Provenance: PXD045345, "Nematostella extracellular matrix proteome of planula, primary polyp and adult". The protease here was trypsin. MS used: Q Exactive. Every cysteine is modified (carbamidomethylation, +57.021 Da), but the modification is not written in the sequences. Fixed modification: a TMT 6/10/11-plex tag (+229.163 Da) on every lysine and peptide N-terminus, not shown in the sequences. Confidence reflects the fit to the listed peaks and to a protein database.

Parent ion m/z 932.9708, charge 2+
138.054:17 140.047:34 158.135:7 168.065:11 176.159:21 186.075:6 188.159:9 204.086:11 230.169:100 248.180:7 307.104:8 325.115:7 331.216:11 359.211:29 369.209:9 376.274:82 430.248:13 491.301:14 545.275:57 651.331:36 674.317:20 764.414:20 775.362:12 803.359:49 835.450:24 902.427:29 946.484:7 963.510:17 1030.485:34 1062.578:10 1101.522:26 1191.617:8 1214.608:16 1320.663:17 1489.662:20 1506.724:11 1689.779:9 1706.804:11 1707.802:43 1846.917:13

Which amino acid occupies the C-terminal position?
Lysine, symbol K.

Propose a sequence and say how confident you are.
EADEEVQAICDK
Match confidence: high, 99%

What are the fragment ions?
* 376.274 = y1
* 491.301 = y2
* 651.331 = y3
* 764.414 = y4
* 835.450 = y5
* 963.510 = y6
* 1062.578 = y7
* 1191.617 = y8
* 1320.663 = y9
* 1506.724 = y11
* 359.211 = b1
* 430.248 = b2
* 545.275 = b3
* 674.317 = b4
* 803.359 = b5
* 902.427 = b6
* 1030.485 = b7
* 1101.522 = b8
* 1214.608 = b9
* 1489.662 = b11
* 946.484 = y6-NH3
* 331.216 = a1
* 775.362 = a5
* 230.169 = tag ion

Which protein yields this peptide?
Cystatin domain-containing protein (NEMVEDRAFT_v1g187943, A7SBS4), residues 13 to 24.

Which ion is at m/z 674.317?
The peak at m/z 674.317 belongs to b4, i.e. the first 4 residues (EADE), charge 1+.